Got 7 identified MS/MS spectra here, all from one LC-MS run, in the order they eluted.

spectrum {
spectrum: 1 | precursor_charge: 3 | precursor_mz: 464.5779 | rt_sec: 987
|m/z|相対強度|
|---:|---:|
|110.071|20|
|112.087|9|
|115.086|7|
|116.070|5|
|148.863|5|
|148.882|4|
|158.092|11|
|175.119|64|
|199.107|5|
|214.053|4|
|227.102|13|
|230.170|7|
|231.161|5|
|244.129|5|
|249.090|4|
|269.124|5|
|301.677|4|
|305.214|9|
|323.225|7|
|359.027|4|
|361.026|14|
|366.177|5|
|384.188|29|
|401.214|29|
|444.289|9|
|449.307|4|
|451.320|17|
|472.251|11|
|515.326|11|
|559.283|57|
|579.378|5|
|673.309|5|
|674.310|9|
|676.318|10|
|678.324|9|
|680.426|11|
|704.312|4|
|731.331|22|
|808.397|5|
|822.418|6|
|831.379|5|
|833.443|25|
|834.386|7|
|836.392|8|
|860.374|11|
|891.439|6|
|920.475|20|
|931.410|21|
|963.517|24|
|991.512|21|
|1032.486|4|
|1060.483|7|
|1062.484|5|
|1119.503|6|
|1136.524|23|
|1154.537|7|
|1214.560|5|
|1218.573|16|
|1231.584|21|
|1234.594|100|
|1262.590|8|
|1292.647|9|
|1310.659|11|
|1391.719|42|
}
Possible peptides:
1. (tmtpro)-RAEGDSAPER (99%)
Monoisotopic mass: 1390.7125 Da
Taxon: Mus musculus
Peak identities: 175.12 -> y(1), 401.21 -> y(3), 472.25 -> y(4), 559.28 -> y(5), 674.31 -> y(6), 731.33 -> y(7), 860.37 -> y(8), 931.41 -> y(9), 231.16 -> b(1)²⁺, 833.44 -> b(5), 920.48 -> b(6), 991.51 -> b(7), 158.09 -> y(1)-NH3, 384.19 -> y(3)-NH3, 515.33 -> b(2)-NH3, 963.52 -> a(7), 1391.72 -> prec, 112.09 -> immonium R-NH3, 305.21 -> whole tag

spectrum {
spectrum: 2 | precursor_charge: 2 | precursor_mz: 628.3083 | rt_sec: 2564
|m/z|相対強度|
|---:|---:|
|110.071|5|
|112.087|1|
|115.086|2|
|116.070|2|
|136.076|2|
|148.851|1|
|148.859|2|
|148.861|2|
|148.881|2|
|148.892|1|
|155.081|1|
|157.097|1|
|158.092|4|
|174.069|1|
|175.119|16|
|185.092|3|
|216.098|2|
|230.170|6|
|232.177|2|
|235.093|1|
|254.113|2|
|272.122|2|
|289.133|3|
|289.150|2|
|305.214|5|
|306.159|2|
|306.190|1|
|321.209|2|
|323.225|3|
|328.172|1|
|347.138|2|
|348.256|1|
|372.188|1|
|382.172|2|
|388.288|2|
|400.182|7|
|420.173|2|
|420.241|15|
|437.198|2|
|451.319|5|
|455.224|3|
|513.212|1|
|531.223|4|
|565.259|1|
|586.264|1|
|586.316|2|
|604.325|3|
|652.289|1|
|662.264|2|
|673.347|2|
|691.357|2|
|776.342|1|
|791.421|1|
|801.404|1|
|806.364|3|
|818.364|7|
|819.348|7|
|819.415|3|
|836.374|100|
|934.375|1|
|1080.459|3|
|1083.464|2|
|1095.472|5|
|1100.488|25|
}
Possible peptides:
1. (tmtpro)-DPSSQMMR (99%)
Monoisotopic mass: 1254.6021 Da
Taxon: Mus musculus
Peak identities: 175.12 -> y(1), 306.16 -> y(2), 437.20 -> y(3), 565.26 -> y(4), 652.29 -> y(5), 836.37 -> y(7), 420.24 -> b(1), 604.33 -> b(3), 691.36 -> b(4), 819.42 -> b(5), 158.09 -> y(1)-NH3, 289.13 -> y(2)-NH3, 420.17 -> y(3)-NH3, 818.36 -> y(7)-H2O, 819.35 -> y(7)-NH3, 586.32 -> b(3)-H2O, 673.35 -> b(4)-H2O, 801.40 -> b(5)-H2O, 791.42 -> a(5), 157.10 -> int PS-CO, 185.09 -> int PS, 216.10 -> int SQ, 254.11 -> int PSS-H2O, 272.12 -> int PSS, 347.14 -> int SQM, 400.18 -> int PSSQ, 531.22 -> int PSSQM, 662.26 -> int PSSQMM, 112.09 -> immonium R-NH3, 305.21 -> whole tag

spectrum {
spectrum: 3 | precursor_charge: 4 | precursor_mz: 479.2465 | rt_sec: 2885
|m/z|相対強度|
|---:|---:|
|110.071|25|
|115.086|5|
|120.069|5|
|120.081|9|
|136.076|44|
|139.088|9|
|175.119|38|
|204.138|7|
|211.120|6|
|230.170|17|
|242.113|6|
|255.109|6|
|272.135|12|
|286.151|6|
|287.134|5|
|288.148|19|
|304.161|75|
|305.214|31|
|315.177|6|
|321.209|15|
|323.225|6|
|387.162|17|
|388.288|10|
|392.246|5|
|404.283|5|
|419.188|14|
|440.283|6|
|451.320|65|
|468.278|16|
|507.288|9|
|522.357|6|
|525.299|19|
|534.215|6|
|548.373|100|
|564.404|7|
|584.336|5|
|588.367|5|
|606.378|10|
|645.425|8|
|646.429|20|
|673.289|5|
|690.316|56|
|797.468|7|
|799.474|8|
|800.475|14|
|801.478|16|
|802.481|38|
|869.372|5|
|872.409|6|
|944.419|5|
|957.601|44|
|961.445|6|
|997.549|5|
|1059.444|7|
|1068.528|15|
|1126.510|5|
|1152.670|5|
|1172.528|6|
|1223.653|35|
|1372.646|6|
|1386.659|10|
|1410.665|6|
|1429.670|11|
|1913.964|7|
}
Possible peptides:
1. (tmtpro)-YGSIIDRDDRDER (99%)
Monoisotopic mass: 1912.9564 Da
Taxon: Mus musculus
Peak identities: 175.12 -> y(1), 304.16 -> y(2), 419.19 -> y(3), 288.15 -> y(4)²⁺, 690.32 -> y(5), 961.45 -> y(7), 468.28 -> b(1), 525.30 -> b(2), 286.15 -> y(2)-H2O, 287.13 -> y(2)-NH3, 673.29 -> y(5)-NH3, 944.42 -> y(7)-NH3, 1059.44 -> y(8)-NH3, 1172.53 -> y(9)-NH3, 1372.65 -> y(11)-NH3, 1429.67 -> y(12)-NH3, 507.29 -> b(2)-H2O, 440.28 -> a(1), 584.34 -> a(3), 1913.96 -> prec, 387.16 -> int DRD, 136.08 -> immonium Y, 305.21 -> whole tag

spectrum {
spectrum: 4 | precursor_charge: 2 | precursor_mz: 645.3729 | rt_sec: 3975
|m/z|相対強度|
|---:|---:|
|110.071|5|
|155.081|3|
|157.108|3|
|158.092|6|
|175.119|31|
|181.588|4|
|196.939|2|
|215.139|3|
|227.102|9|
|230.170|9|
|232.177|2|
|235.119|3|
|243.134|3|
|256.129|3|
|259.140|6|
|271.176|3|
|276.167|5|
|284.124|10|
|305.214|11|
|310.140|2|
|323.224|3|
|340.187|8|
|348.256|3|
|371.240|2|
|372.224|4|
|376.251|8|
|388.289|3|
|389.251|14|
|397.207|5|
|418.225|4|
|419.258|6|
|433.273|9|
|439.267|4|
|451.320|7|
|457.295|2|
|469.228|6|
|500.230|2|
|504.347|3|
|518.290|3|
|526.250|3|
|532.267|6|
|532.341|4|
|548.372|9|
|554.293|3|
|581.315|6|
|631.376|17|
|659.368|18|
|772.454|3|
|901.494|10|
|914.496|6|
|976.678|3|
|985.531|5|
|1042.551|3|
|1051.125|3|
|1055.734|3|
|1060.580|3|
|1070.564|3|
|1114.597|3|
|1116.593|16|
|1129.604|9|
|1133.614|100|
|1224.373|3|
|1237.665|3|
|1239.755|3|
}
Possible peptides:
1. (tmtpro)-AGPELELTR (99%)
Monoisotopic mass: 1288.7312 Da
Taxon: Mus musculus
Peak identities: 175.12 -> y(1), 276.17 -> y(2), 389.25 -> y(3), 518.29 -> y(4), 631.38 -> y(5), 914.50 -> y(8), 376.25 -> b(1), 433.27 -> b(2), 659.37 -> b(4), 772.45 -> b(5), 901.49 -> b(6), 157.11 -> y(1)-H2O, 158.09 -> y(1)-NH3, 259.14 -> y(2)-NH3, 371.24 -> y(3)-H2O, 372.22 -> y(3)-NH3, 348.26 -> a(1), 284.12 -> int GPE, 340.19 -> int PEL, 397.21 -> int GPEL, 469.23 -> int PELE, 305.21 -> whole tag

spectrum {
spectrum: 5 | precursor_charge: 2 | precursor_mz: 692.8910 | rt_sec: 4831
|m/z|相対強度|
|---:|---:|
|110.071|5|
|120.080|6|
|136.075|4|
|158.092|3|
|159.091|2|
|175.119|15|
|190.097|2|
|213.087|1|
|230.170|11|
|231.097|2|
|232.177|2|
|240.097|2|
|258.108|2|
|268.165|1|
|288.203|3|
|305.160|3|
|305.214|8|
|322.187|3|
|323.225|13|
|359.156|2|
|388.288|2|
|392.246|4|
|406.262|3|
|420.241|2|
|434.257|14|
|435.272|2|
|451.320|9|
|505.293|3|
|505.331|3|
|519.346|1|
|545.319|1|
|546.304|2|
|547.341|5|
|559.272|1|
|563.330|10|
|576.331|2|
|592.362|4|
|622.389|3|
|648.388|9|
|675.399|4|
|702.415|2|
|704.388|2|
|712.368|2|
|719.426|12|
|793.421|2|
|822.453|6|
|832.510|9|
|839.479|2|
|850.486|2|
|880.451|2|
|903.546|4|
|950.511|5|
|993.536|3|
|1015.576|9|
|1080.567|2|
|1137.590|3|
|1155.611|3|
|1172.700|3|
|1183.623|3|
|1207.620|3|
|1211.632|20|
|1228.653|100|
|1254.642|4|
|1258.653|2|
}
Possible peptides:
1. (tmtpro)-SLSTEQLFR (99%)
Monoisotopic mass: 1383.7683 Da
Taxon: Mus musculus
Peak identities: 175.12 -> y(1), 322.19 -> y(2), 435.27 -> y(3), 563.33 -> y(4), 793.42 -> y(6), 880.45 -> y(7), 993.54 -> y(8), 392.25 -> b(1), 505.33 -> b(2), 592.36 -> b(3), 822.45 -> b(5), 950.51 -> b(6), 158.09 -> y(1)-NH3, 305.16 -> y(2)-NH3, 545.32 -> y(4)-H2O, 546.30 -> y(4)-NH3, 675.40 -> b(4)-H2O, 359.16 -> int TEQ, 120.08 -> immonium F, 305.21 -> whole tag

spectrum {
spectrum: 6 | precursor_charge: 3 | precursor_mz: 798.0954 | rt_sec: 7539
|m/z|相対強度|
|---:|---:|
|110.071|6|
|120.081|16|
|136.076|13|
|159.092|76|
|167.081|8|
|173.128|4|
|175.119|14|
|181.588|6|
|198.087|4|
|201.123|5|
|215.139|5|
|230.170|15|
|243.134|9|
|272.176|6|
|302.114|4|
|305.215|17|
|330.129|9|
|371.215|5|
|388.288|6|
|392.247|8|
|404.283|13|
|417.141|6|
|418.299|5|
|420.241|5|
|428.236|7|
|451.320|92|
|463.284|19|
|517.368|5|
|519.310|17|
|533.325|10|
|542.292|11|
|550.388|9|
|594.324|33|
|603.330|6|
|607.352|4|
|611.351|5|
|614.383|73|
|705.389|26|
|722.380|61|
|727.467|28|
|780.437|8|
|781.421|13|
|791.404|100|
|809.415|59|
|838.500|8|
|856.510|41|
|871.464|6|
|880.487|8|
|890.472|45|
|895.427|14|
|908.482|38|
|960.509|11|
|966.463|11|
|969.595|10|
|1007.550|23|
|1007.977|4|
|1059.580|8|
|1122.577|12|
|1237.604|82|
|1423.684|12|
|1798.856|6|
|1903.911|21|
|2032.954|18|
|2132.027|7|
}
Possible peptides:
1. (tmtpro)-SAMQSVVDDWIELYK(tmtpro) (99%)
Monoisotopic mass: 2391.2641 Da
Taxon: Mus musculus
Peak identities: 451.32 -> y(1), 614.38 -> y(2), 727.47 -> y(3), 856.51 -> y(4), 969.60 -> y(5), 392.25 -> b(1), 463.28 -> b(2), 594.32 -> b(3), 722.38 -> b(4), 809.42 -> b(5), 908.48 -> b(6), 1007.55 -> b(7), 1122.58 -> b(8), 1237.60 -> b(9), 1423.68 -> b(10), 838.50 -> y(4)-H2O, 420.24 -> y(4)-NH3²⁺, 791.40 -> b(5)-H2O, 890.47 -> b(6)-H2O, 781.42 -> a(5), 880.49 -> a(6), 215.14 -> int IE-CO, 243.13 -> int IE, 302.11 -> int DW, 330.13 -> int VDD, 417.14 -> int DDW, 136.08 -> immonium Y, 159.09 -> immonium W, 305.22 -> whole tag

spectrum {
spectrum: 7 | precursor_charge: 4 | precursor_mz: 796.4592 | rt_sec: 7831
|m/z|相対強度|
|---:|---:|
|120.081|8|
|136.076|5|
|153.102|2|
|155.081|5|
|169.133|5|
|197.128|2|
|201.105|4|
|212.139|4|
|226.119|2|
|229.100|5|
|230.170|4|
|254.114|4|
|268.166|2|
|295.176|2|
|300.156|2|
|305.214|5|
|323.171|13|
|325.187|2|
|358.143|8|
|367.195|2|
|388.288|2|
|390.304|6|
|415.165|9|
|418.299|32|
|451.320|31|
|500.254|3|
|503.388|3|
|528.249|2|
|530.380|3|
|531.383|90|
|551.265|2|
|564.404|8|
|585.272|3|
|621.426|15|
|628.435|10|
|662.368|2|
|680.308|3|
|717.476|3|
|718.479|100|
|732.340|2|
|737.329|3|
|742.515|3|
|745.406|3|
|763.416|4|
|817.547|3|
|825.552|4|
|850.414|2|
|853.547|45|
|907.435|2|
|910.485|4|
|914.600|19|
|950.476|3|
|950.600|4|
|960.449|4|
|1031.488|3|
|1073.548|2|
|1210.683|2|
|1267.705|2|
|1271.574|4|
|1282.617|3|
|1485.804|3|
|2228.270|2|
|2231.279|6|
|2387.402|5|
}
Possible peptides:
1. (tmtpro)-IIPPQPMEGLGFLDALNSAPVPGIK(tmtpro) (99%)
Monoisotopic mass: 3181.8070 Da
Taxon: Mus musculus
Peak identities: 451.32 -> y(1), 564.40 -> y(2), 621.43 -> y(3), 718.48 -> y(4), 817.55 -> y(5), 914.60 -> y(6), 418.30 -> b(1), 531.38 -> b(2), 628.44 -> b(3), 853.55 -> b(5), 950.60 -> b(6), 1210.68 -> b(8), 1267.71 -> b(9), 390.30 -> a(1), 503.39 -> a(2), 825.55 -> a(5), 155.08 -> int PG, 169.13 -> int PV-CO, 197.13 -> int PV, 201.11 -> int PM-CO, 226.12 -> int PQ, 229.10 -> int PM, 268.17 -> int APV, 300.16 -> int EGL, 323.17 -> int PPQ, 358.14 -> int PME, 415.17 -> int PMEG, 528.25 -> int PMEGL, 551.27 -> int PPQPM, 585.27 -> int PMEGLG, 680.31 -> int PPQPME, 120.08 -> immonium F, 305.21 -> whole tag

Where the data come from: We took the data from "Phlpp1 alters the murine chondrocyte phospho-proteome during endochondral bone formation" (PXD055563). Organism(s): Mus musculus. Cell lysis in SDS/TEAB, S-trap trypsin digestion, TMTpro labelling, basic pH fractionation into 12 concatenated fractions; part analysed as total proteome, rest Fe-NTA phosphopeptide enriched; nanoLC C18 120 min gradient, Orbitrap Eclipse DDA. The sample: material: chondrocytes; extract: total protein (unenriched); fraction: 07. Proteins were digested with trypsin.